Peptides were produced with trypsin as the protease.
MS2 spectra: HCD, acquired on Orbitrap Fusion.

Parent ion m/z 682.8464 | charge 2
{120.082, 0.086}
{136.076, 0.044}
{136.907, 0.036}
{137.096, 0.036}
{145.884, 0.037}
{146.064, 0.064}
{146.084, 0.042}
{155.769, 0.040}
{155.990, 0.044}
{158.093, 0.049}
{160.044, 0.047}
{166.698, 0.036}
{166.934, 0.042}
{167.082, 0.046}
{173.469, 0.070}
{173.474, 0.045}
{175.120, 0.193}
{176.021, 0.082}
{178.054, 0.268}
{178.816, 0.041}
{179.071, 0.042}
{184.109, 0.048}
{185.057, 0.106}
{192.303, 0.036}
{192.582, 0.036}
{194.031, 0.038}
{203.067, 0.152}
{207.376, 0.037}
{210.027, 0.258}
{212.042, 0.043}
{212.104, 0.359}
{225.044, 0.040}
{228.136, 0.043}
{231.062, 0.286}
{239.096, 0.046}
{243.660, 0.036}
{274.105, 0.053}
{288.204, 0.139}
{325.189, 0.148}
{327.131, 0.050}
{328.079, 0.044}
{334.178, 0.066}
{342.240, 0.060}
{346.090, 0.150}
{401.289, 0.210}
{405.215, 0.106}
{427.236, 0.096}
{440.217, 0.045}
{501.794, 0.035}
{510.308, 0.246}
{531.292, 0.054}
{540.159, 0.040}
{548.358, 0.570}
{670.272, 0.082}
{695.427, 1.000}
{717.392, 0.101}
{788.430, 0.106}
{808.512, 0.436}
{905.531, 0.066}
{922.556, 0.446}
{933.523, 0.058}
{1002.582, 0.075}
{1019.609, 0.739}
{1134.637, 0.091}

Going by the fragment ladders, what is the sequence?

At charge 2+, a precursor m/z of 682.8464 gives a neutral mass of 1363.678 Da.

Reading from the C-terminal end, the y series starts at water plus a proton (19.018):
y1 175.120: +156.102 = R
y2 288.204: +113.084 = L/I
y3 401.289: +113.085 = L/I
y4 548.358: +147.069 = F
y5 695.427: +147.069 = F
y6 808.512: +113.085 = L/I
y7 922.556: +114.044 = N
y8 1019.609: +97.053 = P
y9 1134.637: +115.028 = D
From the last y ion up to MH+: 230.05 = perhaps D + D

From the N-terminus, the b series, with one proton (1.007) as its origin:
b2 231.062: +230.055 = perhaps D + D
b3 346.090: +115.028 = D
b ion 670.272: +324.182 = a gap of unknown composition

Sequence with mass gaps: <gap 230.055>DPNLFFLLR. I and L are not distinguished.

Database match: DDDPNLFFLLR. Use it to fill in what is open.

The gap of 230.055 is DD, calculated 230.054.
Total: 1363.677 Da calculated, 1363.678 Da from the precursor.

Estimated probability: 0.99
Fragment matches:
175.12  y1+
288.20  y2+
401.29  y3+
548.36  y4+
695.43  y5+
808.51  y6+
922.56  y7+
1019.61  y8+
510.31  y8++
1134.64  y9+
231.06  b2+
346.09  b3+
670.27  b6+
158.09  y1-NH3+
905.53  y7-NH3+
1002.58  y8-NH3+
501.79  y8-NH3++
328.08  b3-H2O+
540.16  b5-NH3+
203.07  a2+
184.11  int PN-CO
212.10  int PN
228.14  int NL
325.19  int PNL
327.13  int DPN
440.22  int DPNL
120.08  imm F